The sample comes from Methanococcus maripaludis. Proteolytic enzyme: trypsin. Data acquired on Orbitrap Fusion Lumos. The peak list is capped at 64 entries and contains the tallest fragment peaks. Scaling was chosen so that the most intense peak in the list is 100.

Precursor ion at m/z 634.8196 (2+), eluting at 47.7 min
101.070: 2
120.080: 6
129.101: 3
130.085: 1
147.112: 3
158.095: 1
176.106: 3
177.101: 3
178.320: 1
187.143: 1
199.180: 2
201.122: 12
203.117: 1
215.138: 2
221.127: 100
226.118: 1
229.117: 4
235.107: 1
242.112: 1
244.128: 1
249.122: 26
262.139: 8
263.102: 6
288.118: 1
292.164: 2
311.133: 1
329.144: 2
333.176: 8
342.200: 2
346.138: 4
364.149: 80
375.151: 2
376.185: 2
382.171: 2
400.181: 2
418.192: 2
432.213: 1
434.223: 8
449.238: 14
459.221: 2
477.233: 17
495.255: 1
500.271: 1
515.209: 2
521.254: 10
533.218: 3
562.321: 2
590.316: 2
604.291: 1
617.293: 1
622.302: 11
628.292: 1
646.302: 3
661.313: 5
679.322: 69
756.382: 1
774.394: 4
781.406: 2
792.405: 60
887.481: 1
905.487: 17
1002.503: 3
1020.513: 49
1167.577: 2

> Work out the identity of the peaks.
{"y1 +K": 147.112, "y2 +D": 262.139, "y3 +A": 333.176, "y4 +T": 434.223, "y5 +S": 521.254, "y6 +T": 622.302, "y7 +G": 679.322, "y8 +I": 792.405, "y9 +I": 905.487, "y10 +D": 1020.513, "y11 +F": 1167.577, "b2 +TF": 249.122, "b3 +D": 364.149, "b4 +I": 477.233, "b5 +I": 590.316, "y1-H2O": 129.101, "y1-NH3": 130.085, "y2-H2O": 244.128, "y6-H2O": 604.291, "y7-H2O": 661.313, "y8-H2O": 774.394, "y9-H2O": 887.481, "y10-H2O": 1002.503, "b3-H2O": 346.138, "b4-H2O": 459.221, "a2": 221.127, "a4": 449.238, "a5": 562.321, "internal DI-CO": 201.122, "internal DI": 229.117, "internal FD-CO": 235.107, "internal FD": 263.102, "internal TAD": 288.118, "internal DII": 342.200, "internal STAD": 375.151, "internal FDI": 376.185, "Imm-F": 120.080}

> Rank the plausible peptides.
TFDIIGTSTADK
Match probability: 0.99

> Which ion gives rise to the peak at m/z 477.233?
The annotation at m/z 477.233 is b4, which stands for the first 4 residues (TFDI), charge 1+.

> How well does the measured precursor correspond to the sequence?
The error is -3.9 ppm relative to the theoretical m/z of 634.8221.

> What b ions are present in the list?
b2, b3, b4 and b5.